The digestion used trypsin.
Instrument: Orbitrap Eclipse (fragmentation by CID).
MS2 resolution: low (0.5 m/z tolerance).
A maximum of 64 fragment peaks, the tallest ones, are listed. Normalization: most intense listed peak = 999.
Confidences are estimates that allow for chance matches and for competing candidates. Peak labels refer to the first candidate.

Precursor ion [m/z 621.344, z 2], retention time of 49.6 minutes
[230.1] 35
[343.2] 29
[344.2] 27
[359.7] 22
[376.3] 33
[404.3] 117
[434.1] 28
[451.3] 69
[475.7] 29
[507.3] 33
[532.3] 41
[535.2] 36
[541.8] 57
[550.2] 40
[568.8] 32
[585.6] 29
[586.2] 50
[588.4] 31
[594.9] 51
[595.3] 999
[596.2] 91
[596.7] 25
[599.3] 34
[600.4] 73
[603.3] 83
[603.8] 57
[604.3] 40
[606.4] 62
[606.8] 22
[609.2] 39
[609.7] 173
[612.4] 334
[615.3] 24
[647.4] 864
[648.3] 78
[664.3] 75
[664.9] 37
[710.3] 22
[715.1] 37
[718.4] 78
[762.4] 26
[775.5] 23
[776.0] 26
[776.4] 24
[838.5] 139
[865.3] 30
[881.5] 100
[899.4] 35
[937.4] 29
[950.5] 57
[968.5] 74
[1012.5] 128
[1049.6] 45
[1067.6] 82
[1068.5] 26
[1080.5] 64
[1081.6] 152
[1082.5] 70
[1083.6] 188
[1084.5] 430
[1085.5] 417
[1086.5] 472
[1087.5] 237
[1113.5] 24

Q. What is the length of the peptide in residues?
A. 8 residues.

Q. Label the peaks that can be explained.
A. 595.3 -> y5, 710.3 -> y6 +D, 838.5 -> y7 +Q, 404.3 -> b1 +[+304.2071]-V, 532.3 -> b2 +Q, 647.4 -> b3 +D, 718.4 -> b4 +A, 881.5 -> b5 +Y, 968.5 -> b6 +S, 1067.6 -> b7 +V, 343.2 -> y3-H2O, 507.3 -> y4-NH3, 950.5 -> b6-H2O, 1049.6 -> b7-H2O, 376.3 -> a1, 612.4 -> p-H2O²⁺, 596.2 -> y5 M+1, 648.3 -> b3 M+1, 1068.5 -> b7 M+1

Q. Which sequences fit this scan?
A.
  [+304.2071]-VQDAYSVR, probability 99%

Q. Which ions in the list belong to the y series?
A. y5, y6 and y7.